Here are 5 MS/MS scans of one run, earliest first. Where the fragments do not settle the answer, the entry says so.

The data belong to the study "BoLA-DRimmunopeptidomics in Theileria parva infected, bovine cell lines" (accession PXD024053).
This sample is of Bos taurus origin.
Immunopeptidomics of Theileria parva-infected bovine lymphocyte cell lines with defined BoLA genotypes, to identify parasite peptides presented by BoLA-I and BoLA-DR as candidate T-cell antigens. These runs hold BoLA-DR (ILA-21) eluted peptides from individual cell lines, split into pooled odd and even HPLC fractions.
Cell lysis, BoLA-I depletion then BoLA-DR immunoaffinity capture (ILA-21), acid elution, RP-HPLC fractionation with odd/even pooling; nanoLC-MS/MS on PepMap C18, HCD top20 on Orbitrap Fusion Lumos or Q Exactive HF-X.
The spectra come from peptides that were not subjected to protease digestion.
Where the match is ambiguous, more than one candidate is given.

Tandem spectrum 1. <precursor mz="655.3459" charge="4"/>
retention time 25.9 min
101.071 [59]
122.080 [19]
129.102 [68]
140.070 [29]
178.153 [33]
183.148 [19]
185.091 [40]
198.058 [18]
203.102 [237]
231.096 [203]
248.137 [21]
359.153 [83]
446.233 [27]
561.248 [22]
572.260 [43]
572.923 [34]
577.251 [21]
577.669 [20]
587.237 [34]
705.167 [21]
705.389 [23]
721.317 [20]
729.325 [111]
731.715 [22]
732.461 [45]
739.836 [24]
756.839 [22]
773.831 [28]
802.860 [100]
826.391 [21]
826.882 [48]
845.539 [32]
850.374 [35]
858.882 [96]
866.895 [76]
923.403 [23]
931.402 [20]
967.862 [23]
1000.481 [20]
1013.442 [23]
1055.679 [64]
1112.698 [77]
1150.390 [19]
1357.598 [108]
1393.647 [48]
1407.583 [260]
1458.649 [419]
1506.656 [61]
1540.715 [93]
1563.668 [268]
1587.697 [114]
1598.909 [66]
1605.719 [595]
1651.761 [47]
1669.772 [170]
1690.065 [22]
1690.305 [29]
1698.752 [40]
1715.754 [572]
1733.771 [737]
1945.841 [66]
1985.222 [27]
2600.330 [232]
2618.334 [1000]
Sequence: GSHTKHNEETGDNVGPLIIKKKDT
Confidence: 90%
Precursor error: +3.2 ppm
Protein: CDGSH iron-sulfur domain-containing protein 1 (CISD1, Q3ZBU2)
Peak annotations:
mz,ion
561.248,b10++
732.461,y6
773.831,b15-NH3++
845.539,y7
1000.481,b19++
1055.679,y9
1112.698,y10
1407.583,b13
1506.656,b14
1563.668,b15
1598.909,y15
2618.334,prec

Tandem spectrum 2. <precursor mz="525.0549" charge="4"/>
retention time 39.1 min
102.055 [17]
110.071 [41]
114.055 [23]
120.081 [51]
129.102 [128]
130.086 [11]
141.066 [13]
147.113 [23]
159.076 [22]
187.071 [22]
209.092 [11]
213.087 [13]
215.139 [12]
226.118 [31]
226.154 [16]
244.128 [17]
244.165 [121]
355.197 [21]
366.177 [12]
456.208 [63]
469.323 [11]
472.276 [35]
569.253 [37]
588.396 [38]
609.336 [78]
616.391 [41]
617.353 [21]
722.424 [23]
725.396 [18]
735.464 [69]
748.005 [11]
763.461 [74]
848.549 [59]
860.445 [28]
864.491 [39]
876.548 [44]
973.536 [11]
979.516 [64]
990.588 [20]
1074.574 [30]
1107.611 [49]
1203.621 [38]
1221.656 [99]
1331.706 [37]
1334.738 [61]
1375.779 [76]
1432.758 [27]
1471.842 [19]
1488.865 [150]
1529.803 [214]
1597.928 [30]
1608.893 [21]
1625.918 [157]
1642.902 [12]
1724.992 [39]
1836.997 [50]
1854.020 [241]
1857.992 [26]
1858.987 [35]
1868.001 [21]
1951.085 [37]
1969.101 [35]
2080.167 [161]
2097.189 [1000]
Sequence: KRALFFLNKDAALHVEPK
Confidence: 99%
Precursor error: +0.5 ppm
Protein: Vascular endothelial growth factor receptor 1 (FLT1, A0AAA9SN20)
Peak annotations:
mz,ion
102.055,immonium E
110.071,immonium H
120.081,immonium F
129.102,y1-H2O
130.086,y1-NH3
147.113,y1
159.076,internal-DA-CO
187.071,internal-DA
226.154,y2-H2O
244.128,internal-KD
244.165,y2
355.197,y3-H2O
366.177,internal-HVE
469.323,b4
472.276,y4
588.396,a5
609.336,y5
616.391,b5
617.353,b10++
722.424,y6
735.464,a6
763.461,b6
848.549,a7
864.491,y8
876.548,b7
979.516,y9
990.588,b8
1107.611,y10
1221.656,y11
1334.738,y12
1375.779,b12
1471.842,b13-NH3
1488.865,b13
1597.928,a14
1608.893,b14-NH3
1625.918,b14
1724.992,b15
1836.997,b16-NH3
1854.020,b16
1951.085,b17
1969.101,y17
2097.189,prec

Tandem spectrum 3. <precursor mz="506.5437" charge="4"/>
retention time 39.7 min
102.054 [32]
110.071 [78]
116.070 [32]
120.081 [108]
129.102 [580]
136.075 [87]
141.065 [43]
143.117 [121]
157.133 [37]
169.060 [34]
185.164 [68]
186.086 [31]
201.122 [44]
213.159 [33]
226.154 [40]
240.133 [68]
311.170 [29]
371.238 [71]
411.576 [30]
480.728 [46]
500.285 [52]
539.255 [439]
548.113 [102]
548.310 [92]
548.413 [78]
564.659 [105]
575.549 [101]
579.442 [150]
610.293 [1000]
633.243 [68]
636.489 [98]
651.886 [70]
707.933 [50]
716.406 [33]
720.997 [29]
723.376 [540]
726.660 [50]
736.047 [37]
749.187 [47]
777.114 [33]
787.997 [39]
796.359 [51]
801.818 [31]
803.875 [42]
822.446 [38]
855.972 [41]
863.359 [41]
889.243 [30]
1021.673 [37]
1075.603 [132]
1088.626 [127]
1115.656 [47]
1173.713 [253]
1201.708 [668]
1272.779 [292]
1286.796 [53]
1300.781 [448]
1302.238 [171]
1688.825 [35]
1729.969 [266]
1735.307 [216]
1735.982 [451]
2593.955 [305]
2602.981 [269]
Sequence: GKFM[Oxidation]KPGKVVLVLAGRYSG
Confidence: 85%
Precursor error: +0.4 ppm
Protein: Large ribosomal subunit protein eL27 (RPL27, P61356)
Peak annotations:
mz,ion
120.081,immonium F
136.075,immonium Y
539.255,y5
610.293,y6
723.376,y7
822.446,y8
1088.626,b10
1115.656,y11-H2O
1173.713,a11
1201.708,b11
1272.779,a12
1300.781,b12

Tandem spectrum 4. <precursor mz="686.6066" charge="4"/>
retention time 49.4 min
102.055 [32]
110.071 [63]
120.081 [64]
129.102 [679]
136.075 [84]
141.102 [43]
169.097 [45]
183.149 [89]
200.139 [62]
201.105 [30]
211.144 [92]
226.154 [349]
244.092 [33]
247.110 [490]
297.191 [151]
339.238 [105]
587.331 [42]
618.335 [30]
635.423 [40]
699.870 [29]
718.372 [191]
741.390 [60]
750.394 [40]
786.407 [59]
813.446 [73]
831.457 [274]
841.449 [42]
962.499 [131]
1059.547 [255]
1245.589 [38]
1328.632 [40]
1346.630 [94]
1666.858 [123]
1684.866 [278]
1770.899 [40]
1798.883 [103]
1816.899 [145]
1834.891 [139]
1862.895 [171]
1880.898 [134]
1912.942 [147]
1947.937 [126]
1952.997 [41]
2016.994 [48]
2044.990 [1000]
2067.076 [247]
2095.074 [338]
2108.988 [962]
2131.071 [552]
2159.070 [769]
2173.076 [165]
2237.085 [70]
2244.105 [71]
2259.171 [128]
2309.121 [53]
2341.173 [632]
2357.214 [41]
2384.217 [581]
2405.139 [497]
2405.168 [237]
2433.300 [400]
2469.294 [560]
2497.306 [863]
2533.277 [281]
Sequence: LPKPAKPMSQMRM[Oxidation]ATPMLMRALPM
Confidence: 45%
Could also be: LPKPAKPMSQM[Oxidation]RMATPMLMRALPM, 40%; LPKPAKPM[Oxidation]SQMRMATPMLMRALPM, 10%
Peak annotations (best match):
mz,ion
141.102,internal-PA-CO
169.097,internal-PA
183.149,a2
200.139,internal-AK
211.144,b2
226.154,internal-PK
247.110,y2
297.191,internal-KPA
339.238,b3
587.331,y5
635.423,b6
718.372,y6
831.457,y7
962.499,y8
1059.547,y9
1666.858,b15-H2O
1684.866,b15
1816.899,y16-CH4SO
1862.895,y16-H2O
1880.898,y16
1912.942,b17
1947.937,y17-CH4SO
2044.990,y18-CH4SO
2108.988,y18
2173.076,y19-CH4SO
2237.085,y19
2341.173,y21-CH4SO
2384.217,b21
2405.168,y21
2433.300,b22-CH4SO
2469.294,a22
2497.306,b22
2533.277,y22

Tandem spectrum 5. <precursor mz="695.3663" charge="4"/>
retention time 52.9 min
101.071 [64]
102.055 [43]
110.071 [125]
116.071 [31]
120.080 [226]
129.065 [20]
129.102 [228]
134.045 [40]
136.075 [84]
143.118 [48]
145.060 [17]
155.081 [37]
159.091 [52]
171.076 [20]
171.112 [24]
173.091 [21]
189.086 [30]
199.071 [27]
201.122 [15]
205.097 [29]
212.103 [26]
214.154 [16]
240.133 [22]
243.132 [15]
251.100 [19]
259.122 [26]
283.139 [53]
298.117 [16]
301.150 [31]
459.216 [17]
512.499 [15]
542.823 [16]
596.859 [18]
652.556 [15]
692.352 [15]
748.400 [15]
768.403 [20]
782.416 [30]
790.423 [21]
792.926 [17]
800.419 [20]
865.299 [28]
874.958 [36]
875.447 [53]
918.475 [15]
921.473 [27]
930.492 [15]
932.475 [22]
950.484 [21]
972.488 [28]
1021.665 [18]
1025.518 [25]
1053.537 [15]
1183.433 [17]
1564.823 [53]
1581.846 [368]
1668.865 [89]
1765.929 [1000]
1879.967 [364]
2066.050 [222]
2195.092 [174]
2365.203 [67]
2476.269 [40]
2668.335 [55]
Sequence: ATQIGIEWNPSPVGRVTPKEWREQ
Confidence: 90%
Precursor error: +4.0 ppm
Peak annotations:
mz,ion
101.071,immonium Q
102.055,immonium E
129.065,y1-H2O
143.118,internal-IG-CO
155.081,b2-H2O
159.091,immonium W
171.112,internal-IG
173.091,b2
201.122,internal-VT
212.103,internal-NP
243.132,internal-IE
283.139,b3-H2O
301.150,b3
782.416,y13-H2O++
874.958,y15-NH3++
972.488,y7
1564.823,y13-NH3
1581.846,y13
1668.865,y14
1765.929,y15
1879.967,y16
2066.050,y17
2195.092,y18
2365.203,y20